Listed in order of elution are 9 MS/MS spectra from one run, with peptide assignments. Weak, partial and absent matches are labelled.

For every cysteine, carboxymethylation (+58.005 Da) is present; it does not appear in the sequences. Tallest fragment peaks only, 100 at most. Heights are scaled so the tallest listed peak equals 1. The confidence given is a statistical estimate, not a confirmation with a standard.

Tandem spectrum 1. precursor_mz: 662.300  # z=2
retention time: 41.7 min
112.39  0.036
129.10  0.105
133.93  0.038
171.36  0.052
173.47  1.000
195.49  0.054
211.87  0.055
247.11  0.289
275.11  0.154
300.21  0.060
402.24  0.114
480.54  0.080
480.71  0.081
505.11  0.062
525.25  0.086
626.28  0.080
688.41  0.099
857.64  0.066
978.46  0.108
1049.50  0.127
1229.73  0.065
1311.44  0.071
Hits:
* CLACESAKPGTK [highly likely, 90%]
Assigned peaks:
ion	m/z
y1-H2O	129.10
a2	247.11
b2	275.11
y4	402.24
y10++	525.25
y7	688.41
y9	978.46
y10	1049.50

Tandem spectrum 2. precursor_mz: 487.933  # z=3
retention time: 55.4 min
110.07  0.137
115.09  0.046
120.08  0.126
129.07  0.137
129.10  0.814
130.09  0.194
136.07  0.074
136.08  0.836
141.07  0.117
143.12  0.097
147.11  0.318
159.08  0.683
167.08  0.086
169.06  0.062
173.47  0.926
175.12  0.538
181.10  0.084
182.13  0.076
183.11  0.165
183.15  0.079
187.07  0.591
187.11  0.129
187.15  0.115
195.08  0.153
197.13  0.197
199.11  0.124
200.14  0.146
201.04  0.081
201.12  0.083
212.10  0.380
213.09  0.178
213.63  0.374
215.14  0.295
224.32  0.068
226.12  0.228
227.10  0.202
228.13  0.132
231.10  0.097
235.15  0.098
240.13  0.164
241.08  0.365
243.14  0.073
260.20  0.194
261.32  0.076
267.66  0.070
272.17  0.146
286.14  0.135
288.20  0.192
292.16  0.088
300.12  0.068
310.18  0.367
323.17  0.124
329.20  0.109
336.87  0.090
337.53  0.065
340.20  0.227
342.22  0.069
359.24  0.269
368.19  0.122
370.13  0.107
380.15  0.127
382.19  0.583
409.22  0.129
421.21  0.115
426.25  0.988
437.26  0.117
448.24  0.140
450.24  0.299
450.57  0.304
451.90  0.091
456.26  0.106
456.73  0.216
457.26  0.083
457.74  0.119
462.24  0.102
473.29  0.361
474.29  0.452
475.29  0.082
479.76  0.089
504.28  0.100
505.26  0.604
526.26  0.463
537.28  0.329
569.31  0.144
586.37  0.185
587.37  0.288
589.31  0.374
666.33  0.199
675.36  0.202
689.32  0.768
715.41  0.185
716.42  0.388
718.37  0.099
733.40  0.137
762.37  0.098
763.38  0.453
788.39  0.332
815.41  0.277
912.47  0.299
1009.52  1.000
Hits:
* IPNKPPPEYPGPR [almost certain, 99%]
Assigned peaks:
ion	m/z
imm Y	136.08
y1	175.12
a2	183.15
y4++	213.63
y2	272.17
internal PPP	292.16
y3	329.20
internal PNK	340.20
y4-NH3	409.22
internal PPPE	421.21
y4	426.25
internal PNKP	437.26
y12+++	450.24
y12+++ iso1	450.57
y8++	456.73
y9++	505.26
y10++	569.31
y5	589.31
y7	815.41
y8	912.47
y9	1009.52

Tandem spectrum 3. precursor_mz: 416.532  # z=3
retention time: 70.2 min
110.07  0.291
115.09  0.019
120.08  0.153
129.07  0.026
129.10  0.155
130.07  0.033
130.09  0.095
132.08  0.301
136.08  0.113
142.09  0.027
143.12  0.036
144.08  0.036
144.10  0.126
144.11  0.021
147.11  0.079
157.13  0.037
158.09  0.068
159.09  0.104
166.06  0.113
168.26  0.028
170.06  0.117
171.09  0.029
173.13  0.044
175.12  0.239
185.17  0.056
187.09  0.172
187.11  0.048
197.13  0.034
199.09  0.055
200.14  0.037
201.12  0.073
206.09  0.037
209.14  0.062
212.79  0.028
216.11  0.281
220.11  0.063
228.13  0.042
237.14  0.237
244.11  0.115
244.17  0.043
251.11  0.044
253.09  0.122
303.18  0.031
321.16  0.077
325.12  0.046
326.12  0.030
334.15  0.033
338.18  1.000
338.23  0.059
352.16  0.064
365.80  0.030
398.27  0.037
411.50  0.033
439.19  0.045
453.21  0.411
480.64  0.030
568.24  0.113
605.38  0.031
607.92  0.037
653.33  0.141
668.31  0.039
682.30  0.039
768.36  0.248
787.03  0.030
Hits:
* GWVHDSIDYR [almost certain, 99%]
Assigned peaks:
ion	m/z
imm H	110.07
imm Y	136.08
y1-NH3	158.09
imm W	159.09
internal SI-CO	173.13
y1	175.12
internal SI	201.12
internal VH-CO	209.14
a2	216.11
internal VH	237.14
b2	244.11
internal HD	253.09
y2-NH3	321.16
y2	338.18
internal VHD	352.16
internal VHDS	439.19
y3	453.21
y5	653.33
b6	682.30
y6	768.36

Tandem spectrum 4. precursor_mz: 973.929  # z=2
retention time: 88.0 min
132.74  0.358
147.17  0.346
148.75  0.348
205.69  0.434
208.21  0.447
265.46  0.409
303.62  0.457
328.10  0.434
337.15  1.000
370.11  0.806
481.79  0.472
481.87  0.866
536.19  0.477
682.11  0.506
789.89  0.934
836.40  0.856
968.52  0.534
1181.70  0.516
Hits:
* [-17.0265]-QPCPSESDIITEEDKSK [about even, 60%]
* something unlisted [about even, 40%]
Assigned peaks:
ion	m/z
b3	370.11
b5-H2O	536.19
y7	836.40

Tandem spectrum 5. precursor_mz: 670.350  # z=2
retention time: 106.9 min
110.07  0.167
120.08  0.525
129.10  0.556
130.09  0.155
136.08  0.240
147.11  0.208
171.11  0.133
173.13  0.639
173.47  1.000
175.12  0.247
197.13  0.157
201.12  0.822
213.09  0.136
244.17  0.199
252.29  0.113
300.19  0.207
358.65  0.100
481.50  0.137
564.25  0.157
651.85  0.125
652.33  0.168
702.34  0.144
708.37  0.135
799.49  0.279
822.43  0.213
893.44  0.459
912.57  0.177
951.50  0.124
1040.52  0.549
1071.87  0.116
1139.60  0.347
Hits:
* SLVFANSISCIK [highly likely, 90%]
Assigned peaks:
ion	m/z
imm F	120.08
y1-H2O	129.10
y1-NH3	130.09
y1	147.11
a2	173.13
b2	201.12
b3	300.19
y6	708.37
y8	893.44
y9	1040.52
y10	1139.60

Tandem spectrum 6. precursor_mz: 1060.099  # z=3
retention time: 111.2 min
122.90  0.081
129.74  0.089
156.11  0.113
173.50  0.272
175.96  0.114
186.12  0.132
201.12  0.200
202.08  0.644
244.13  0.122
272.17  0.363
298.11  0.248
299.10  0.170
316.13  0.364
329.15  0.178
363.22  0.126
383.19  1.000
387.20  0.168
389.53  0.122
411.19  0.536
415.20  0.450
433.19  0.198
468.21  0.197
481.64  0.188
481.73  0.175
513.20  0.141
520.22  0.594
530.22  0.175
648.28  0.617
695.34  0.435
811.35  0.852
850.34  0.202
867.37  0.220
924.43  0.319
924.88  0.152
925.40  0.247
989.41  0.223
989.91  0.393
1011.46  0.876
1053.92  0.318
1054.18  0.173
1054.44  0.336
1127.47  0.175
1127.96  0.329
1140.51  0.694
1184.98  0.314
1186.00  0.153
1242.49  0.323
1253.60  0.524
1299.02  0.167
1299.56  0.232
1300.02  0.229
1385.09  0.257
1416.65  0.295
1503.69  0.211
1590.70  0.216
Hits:
* [-17.0265]-QADIGNLDDFEEDNEDDDENRVNQEEK [highly likely, 90%]
Assigned peaks:
ion	m/z
b3	298.11
a4	383.19
b4	411.19
b5	468.21
b7	695.34
y14++	867.37
y15++	924.88
b9	925.40
y16++	989.41
y16++ iso1	989.91
y17++	1053.92
parent-NH3+++	1054.44
y18++	1127.47
y19++	1184.98
y20++	1242.49
y21++	1299.02
Likely also present: NSNVDSSYLESLYQSCPR [z=2] - b2 202.08, y2 272.17, b3 316.13, b4 415.20, y3 433.19, y4 520.22, b5 530.22, y5 648.28, y6 811.35, y7 924.43, y8 1011.46, y9 1140.51, y10 1253.60, y11 1416.65, y12 1503.69

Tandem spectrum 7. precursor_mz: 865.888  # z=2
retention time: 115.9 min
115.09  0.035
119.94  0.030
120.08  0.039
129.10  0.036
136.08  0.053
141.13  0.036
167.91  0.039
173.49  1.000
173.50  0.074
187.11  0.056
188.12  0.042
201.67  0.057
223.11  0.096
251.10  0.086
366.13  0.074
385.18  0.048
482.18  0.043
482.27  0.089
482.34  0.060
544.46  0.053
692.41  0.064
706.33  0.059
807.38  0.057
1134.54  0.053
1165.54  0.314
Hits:
* SYDSLPNFTAADCLR [highly likely, 90%]
Assigned peaks:
ion	m/z
imm F	120.08
imm Y	136.08
a2	223.11
b2	251.10
b3	366.13
y6	706.33
y10	1165.54

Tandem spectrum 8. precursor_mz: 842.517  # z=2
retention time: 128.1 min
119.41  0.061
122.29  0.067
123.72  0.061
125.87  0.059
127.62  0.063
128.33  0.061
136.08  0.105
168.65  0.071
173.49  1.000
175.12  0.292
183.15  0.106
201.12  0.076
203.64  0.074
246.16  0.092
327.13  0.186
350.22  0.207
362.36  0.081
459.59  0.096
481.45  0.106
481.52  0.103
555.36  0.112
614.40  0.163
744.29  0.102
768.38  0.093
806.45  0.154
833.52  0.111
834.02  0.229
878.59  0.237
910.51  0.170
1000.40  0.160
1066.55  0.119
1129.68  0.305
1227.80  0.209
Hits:
* [-17.0265]-QQSLPLRPIIPLVAR [highly likely, 90%]
Assigned peaks:
ion	m/z
y1	175.12
y2	246.16
b3	327.13
y5	555.36
y11-NH3++	614.40
b7	806.45
parent-H2O++	833.52
parent-NH3++	834.02
y8	878.59
b10	1129.68
y11-NH3	1227.80

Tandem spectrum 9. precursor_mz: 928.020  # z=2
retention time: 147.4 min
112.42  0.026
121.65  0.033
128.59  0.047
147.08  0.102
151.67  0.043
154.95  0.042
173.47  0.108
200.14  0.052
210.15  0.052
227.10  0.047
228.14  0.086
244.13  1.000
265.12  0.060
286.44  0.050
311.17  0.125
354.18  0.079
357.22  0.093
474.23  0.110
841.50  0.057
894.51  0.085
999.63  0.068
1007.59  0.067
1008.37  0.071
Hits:
* NITYLPAGQSVLLQLPQ [highly likely, 90%]
Assigned peaks:
ion	m/z
y1	147.08
a2	200.14
y2-NH3	227.10
b2	228.14
y2	244.13
internal TY	265.12
b3-H2O	311.17
y3	357.22
b4-H2O	474.23
y9-H2O	1007.59

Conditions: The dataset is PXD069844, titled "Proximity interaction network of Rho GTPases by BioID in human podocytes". The sample analysed here came from Homo sapiens. Sample conditions: material: immortalized podocytes, streptavidin pulldown; treatment: BioID bait Cdc42; genotype: wild type. The proteins were cleaved with trypsin. The mass spectrometer used for acquisition was Orbitrap Fusion.